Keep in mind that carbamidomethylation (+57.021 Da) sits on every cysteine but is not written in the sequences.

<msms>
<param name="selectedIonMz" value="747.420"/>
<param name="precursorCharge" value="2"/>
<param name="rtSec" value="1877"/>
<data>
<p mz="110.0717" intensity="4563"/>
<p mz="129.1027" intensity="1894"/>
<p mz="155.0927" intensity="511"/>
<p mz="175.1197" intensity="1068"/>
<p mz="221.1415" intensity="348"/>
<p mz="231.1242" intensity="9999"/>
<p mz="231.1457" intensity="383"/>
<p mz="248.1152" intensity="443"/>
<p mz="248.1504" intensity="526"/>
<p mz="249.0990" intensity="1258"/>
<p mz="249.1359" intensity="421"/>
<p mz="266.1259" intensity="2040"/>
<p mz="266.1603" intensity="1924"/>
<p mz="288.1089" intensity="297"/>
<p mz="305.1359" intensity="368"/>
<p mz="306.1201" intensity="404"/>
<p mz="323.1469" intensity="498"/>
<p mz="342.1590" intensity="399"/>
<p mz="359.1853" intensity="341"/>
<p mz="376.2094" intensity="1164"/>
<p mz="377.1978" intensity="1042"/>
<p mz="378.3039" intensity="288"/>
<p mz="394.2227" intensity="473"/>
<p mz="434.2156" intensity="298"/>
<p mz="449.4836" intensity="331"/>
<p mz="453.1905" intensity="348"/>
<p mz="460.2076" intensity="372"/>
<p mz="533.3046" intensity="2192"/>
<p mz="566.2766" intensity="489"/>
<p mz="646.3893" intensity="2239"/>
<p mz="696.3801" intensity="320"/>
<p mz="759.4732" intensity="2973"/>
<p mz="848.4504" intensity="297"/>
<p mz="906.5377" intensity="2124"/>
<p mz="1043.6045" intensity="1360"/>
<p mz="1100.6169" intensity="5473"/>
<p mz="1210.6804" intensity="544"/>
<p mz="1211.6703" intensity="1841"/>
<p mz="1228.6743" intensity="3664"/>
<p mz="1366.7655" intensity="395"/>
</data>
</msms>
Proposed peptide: KHQGHFLLGTLSR (confident)
Bond coverage: 8 of 12
Species: Homo sapiens
Observed mass: 1492.825 Da
Fragment annotation: 110.0717 = imm H; 175.1197 = y1+; 248.1504 = b2-H2O+; 249.1359 = b2-NH3+; 266.1259 = HQ internal; 266.1603 = b2+; 323.1469 = HQG internal; 342.1590 = GHF internal; 359.1853 = b6-H2O++; 376.2094 = b3-H2O+; 377.1978 = b3-NH3+; 394.2227 = b3+; 434.2156 = b4-NH3+; 460.2076 = HQGH internal; 533.3046 = y5+; 646.3893 = y6+; 759.4732 = y7+; 848.4504 = b7+; 906.5377 = y8+; 1043.6045 = y9+; 1100.6169 = y10+; 1210.6804 = y11-H2O+; 1211.6703 = y11-NH3+; 1228.6743 = y11+

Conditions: Sample species: Homo sapiens. Digest: trypsin. Peptides were fragmented with HCD.